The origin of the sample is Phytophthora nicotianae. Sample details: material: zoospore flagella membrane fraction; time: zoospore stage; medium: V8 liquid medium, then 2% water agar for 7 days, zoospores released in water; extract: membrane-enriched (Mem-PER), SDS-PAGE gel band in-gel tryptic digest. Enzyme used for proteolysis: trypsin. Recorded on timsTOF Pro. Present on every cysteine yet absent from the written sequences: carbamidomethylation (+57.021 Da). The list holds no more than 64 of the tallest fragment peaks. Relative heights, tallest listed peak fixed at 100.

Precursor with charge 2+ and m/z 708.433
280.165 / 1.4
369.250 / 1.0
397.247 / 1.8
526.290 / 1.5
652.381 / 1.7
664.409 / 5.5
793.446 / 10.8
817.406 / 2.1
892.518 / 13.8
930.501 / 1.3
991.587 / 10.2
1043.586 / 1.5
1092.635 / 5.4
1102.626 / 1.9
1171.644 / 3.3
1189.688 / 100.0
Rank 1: LIPTVVEGSFIIK
Probability correct: 0.99
Mods: none
Molecular formula: C68H114N14O18
Calculated monoisotopic mass: 1414.8436 Da
Share of listed intensity explained: 92%
Backbone bonds with an ion: 7 of 12
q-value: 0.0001
Order taken from the database: G8-F10, I11-K13
Explained peaks:
1189.688	y11
892.518	y8
793.446	y7
991.587	y9
664.409	y6
1092.635	y10
397.247	internal PTVV
1043.586	b10
526.290	internal PTVVE